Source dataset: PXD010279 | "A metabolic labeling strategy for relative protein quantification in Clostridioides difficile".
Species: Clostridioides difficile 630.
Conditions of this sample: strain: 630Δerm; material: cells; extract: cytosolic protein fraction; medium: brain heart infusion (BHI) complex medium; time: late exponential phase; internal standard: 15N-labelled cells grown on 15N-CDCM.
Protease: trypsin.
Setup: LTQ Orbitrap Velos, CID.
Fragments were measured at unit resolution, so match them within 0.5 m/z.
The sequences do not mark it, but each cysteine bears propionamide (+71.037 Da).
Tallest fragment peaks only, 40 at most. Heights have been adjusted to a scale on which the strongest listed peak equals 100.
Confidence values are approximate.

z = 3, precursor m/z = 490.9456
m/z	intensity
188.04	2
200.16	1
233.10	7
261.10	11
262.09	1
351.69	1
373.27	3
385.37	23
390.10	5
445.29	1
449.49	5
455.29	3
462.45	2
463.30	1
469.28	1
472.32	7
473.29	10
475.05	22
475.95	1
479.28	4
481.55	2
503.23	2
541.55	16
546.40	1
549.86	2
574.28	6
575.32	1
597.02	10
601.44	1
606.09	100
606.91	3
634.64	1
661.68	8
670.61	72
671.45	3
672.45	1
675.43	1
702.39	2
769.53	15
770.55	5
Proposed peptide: MEELAKPAIDILK
How sure: 99%
Modified residues: none; Chemical formula: C66H115N15O20S; Theoretical neutral mass: 1469.8164 Da; Precursor mass error: -0.9 ppm; Matched intensity: 77%; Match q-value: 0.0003; Species: Clostridioides difficile; Order not shown by the fragments: L4-A5, P7-D10, I11-K13
Matched peaks: y3 at 373.27, y7 at 769.53, y7++ at 385.37, y8++ at 449.49, y10++ at 541.55, y11++ at 606.09, y12++ at 670.61, b2 at 261.10, b3 at 390.10, b5 at 574.28, b6 at 702.39, b10++ at 549.86, y11-H2O++ at 597.02, a2 at 233.10, b5 isotope at 575.32, y7 isotope at 770.55